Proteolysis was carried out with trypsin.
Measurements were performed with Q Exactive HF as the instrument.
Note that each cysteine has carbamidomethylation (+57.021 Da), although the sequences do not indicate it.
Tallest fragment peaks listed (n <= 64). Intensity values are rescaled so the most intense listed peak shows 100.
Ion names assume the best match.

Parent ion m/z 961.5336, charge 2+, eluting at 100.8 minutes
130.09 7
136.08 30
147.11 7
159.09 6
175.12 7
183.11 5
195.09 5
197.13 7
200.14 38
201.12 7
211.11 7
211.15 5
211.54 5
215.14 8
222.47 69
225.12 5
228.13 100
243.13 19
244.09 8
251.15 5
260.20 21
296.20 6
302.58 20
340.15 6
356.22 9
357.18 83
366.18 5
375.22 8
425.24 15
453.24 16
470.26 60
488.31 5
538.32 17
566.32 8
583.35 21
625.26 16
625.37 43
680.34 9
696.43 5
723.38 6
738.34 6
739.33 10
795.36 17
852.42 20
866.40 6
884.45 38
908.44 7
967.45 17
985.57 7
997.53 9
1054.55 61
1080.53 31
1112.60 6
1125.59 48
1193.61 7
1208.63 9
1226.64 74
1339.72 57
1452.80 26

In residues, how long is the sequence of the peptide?
Residue count: 18.

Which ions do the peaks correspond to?
mz,ion
147.11,y1
260.20,y2
375.22,y3
488.31,y4
625.37,y5
884.45,y8
997.53,y9
1054.55,y10
1125.59,y11
1226.64,y12
1339.72,y13
1452.80,y14
228.13,b2
357.18,b3
470.26,b4
583.35,b5
696.43,b6
130.09,y1-NH3
1208.63,y12-H2O
211.11,b2-NH3
340.15,b3-NH3
453.24,b4-NH3
566.32,b5-NH3
200.14,a2
197.13,internal LT-H2O
215.14,internal LT
225.12,internal LE-H2O
243.13,internal LE
251.15,internal HI
356.22,internal LEL
366.18,internal DHI

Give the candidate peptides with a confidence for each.
NLELLLTAGIGSDHIDLK 0.99

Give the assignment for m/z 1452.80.
m/z 1452.80 corresponds to y14, i.e. the last 14 residues (LLTAGIGSDHIDLK), charge 1+.

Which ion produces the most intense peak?
That's b2 at m/z 228.13, in other words the first 2 residues (NL), charge 1+.

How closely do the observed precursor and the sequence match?
Taking 961.5333 as the calculated m/z, the error equals +0.3 ppm.